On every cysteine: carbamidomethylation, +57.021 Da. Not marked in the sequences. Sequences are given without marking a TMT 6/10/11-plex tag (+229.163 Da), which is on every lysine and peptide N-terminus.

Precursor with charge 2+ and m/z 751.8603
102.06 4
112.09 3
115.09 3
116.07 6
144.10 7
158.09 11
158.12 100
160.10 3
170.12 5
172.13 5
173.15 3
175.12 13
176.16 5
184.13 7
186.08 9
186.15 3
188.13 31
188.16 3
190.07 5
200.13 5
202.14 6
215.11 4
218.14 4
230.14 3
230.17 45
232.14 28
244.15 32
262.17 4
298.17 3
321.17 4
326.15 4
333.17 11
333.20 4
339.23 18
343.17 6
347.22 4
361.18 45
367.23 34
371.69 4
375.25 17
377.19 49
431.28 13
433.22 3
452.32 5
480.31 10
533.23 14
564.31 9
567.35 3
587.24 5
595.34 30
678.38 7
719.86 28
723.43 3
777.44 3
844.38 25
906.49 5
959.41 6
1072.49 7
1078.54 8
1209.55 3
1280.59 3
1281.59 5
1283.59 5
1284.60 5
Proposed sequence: HIDM[Oxidation]VEGDEGR
Chance of being right: 99%
Molecular formula: C58[13C]4H100N17[15N]O23S
Precursor mass error: +1.8 ppm
Protein match: Hexokinase-2 (Hk2, O08528)
Taxon: Mus musculus
Precursor neutral mass: 1501.706 Da
Residues whose order the peaks leave open: M4-E6, G7-D8
What each peak is: 102.06 = imm. E, 112.09 = imm. R-NH3, 158.09 = y1-NH3, 175.12 = y1, 215.11 = y2-NH3, 230.17 = tag ion, 232.14 = y2, 339.23 = a1, 343.17 = y3-H2O, 361.18 = y3, 367.23 = b1, 452.32 = a2, 480.31 = b2, 533.23 = y5, 567.35 = a3, 595.34 = b3, 678.38 = b4-CH4SO, 719.86 = precursor-CH4SO++, 777.44 = b5-CH4SO, 844.38 = y8-CH4SO, 906.49 = b6-CH4SO, 959.41 = y9-CH4SO, 1072.49 = y10-CH4SO, 1078.54 = b8-CH4SO

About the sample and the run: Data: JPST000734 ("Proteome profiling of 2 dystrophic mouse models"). Taxon: Mus musculus. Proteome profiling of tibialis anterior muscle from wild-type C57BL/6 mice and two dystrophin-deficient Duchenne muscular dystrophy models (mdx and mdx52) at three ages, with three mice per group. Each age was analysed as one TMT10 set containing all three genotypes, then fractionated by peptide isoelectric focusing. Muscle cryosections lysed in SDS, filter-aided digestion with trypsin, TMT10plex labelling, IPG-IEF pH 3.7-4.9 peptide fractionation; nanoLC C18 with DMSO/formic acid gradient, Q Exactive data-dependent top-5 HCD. Recorded for this sample: strain: C57BL/6 background; material: tibialis anterior muscle; health: mixed: healthy and Duchenne muscular dystrophy models; time: 80 weeks of age; multiplexed genotypes: wild type, mdx, mdx52 (3 mice each); fraction: IEF fraction 35. Digestion protease: trypsin. The instrument in this experiment was Q Exactive; ions were fragmented by HCD.